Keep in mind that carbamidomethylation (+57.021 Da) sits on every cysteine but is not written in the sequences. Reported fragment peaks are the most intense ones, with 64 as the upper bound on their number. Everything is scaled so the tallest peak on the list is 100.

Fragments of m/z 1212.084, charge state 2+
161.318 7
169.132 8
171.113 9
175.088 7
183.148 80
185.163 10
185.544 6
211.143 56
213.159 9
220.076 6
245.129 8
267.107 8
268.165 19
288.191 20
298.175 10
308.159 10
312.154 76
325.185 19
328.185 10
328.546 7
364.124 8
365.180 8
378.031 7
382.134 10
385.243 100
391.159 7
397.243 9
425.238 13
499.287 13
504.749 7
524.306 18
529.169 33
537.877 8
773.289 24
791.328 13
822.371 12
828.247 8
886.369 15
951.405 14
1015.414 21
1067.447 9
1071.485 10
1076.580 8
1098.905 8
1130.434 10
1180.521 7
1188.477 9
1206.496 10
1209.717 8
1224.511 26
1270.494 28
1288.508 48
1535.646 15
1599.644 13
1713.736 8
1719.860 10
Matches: {"HEDM(ox)PFLEDGTPVDIVLNPLGV": "near certain"}
Elemental formula: C108H167N25O36S | Theoretical neutral mass: 2422.1726 Da | Explained intensity: 59% | Backbone bonds with an ion: 12 of 21 | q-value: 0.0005 | Source protein: DNA-directed RNA polymerase subunit beta (rpoB, A5FIJ3) | Species: Flavobacterium johnsoniae | Peptide ends: one end was not made by the enzyme | Residues whose order the peaks leave open: H1-E2, P5-F6, G10-T11, P12-D14, I15-L17, L20-V22
Explained peaks:
161.318 7 ?
169.132 8 ?
171.113 9 ?
175.088 7 ?
183.148 80 ?
185.163 10 ?
185.544 6 ?
211.143 56 ?
213.159 9 ?
220.076 6 ?
245.129 8 ?
267.107 8 b2
268.165 19 int PLG
288.191 20 y3
298.175 10 int TPV
308.159 10 ?
312.154 76 int PVD
325.185 19 int LNP
328.185 10 int VDI
328.546 7 ?
364.124 8 b3-H2O
365.180 8 ?
378.031 7 ?
382.134 10 b3
385.243 100 y4
391.159 7 ?
397.243 9 ?
425.238 13 int PVDI
499.287 13 y5
504.749 7 ?
524.306 18 int PVDIV
529.169 33 b4
537.877 8 ?
773.289 24 b6
791.328 13 b14-H2O²⁺
822.371 12 b7-CH4SO
828.247 8 ?
886.369 15 b7
951.405 14 ?
1015.414 21 b8
1067.447 9 ?
1071.485 10 ?
1076.580 8 ?
1098.905 8 ?
1130.434 10 b9
1180.521 7 ?
1188.477 9 ?
1206.496 10 ?
1209.717 8 ?
1224.511 26 b11-CH4SO
1270.494 28 b11-H2O
1288.508 48 b11
1535.646 15 ?
1599.644 13 b14
1713.736 8 ?
1719.860 10 ?

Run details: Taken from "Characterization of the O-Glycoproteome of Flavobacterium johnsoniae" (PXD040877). In terms of species, the sample is from Flavobacterium johnsoniae UW101. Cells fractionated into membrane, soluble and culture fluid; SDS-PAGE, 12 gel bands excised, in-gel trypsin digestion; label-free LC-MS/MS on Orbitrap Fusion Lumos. Proteins were digested with trypsin. The mass spectrometer used for acquisition was Orbitrap Fusion Lumos.